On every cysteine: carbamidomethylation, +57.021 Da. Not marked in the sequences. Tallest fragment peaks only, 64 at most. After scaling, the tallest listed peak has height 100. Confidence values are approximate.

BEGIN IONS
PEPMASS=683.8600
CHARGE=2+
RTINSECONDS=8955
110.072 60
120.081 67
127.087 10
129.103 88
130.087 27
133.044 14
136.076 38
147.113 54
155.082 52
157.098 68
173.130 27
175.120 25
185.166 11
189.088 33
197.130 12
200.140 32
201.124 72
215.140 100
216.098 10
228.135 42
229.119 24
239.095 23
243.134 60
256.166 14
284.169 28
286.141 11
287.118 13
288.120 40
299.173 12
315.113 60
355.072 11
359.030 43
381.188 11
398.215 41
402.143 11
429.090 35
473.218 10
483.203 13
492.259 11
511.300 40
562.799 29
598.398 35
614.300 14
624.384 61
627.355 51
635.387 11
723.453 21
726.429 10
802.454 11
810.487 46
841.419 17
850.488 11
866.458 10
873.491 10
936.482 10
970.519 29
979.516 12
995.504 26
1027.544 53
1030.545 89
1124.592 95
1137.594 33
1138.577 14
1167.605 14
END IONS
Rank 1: LEPGCSVLLNHK
Confidence: confident, 99%
Modifications: only the fixed ones
Molecular formula: C59H99N17O18S
Calculated monoisotopic mass: 1365.7075 Da
Error: -1.5 ppm
Explained intensity: 44%
Bonds covered: 9 of 11
Taxon: Homo sapiens
Explained peaks: H immonium = 110.072; y1-H2O = 129.103; y1-NH3 = 130.087; C(cam) immonium = 133.044; y1 = 147.113; a2 = 215.140; b2 = 243.134; int. PGC = 315.113; y3-NH3 = 381.188; y3 = 398.215; int. PGCS = 402.143; y4 = 511.300; y10^2 = 562.799; int. PGCSVL = 614.300; y5 = 624.384; y6 = 723.453; y7 = 810.487; y8 = 970.519; y9 = 1027.544; y10 = 1124.592

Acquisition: Species: Homo sapiens. Conditions of this sample: strain: HEK293T; material: cells; method: Q Exactive, data-dependent MS/MS. Which fragmentation method? HCD.